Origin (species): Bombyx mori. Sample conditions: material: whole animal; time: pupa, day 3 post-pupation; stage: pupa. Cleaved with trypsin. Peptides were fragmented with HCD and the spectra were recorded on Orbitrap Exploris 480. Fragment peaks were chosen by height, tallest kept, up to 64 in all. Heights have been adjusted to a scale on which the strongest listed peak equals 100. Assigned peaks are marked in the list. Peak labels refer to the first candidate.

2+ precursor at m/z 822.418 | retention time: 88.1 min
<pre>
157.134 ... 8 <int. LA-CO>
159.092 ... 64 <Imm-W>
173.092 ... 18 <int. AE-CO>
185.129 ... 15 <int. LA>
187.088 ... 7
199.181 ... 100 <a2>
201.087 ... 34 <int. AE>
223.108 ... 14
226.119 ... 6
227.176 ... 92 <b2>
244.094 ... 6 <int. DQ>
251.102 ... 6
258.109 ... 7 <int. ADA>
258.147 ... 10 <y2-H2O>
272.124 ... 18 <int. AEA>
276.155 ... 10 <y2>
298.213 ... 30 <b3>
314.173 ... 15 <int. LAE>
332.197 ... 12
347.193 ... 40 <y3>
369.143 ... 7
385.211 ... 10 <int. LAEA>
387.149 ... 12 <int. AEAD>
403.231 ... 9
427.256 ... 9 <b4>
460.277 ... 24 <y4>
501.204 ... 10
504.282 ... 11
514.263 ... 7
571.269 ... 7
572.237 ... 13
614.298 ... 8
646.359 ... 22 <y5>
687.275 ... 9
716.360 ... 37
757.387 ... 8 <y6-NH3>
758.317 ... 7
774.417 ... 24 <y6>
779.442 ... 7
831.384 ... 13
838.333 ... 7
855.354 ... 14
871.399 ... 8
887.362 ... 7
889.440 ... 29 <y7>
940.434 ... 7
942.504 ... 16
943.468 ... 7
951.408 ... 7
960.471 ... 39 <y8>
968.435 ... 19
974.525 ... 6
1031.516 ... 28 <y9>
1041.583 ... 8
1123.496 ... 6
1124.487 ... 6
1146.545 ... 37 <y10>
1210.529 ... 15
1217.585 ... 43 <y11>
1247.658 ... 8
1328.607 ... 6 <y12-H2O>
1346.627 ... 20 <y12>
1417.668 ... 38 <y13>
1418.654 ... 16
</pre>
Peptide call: LLAEADAADQWIAEK
Est. probability: 99%
PTMs: none; Elemental formula: C73H114N18O25; Monoisotopic mass: 1642.8203 Da; Share of listed intensity explained: 70%; Bonds covered: 12 of 14; Measured neutral mass: 1642.821 Da
Looks chimeric with: LPDDNGEGGIWVSYEDPDTAGQK, 3+, precursor 821.70. Ions: 403.231 is y4, 504.282 is y5, 716.360 is y7, 831.384 is y8, 855.354 is b9, 968.435 is b10, 1123.496 is y10, 1210.529 is y11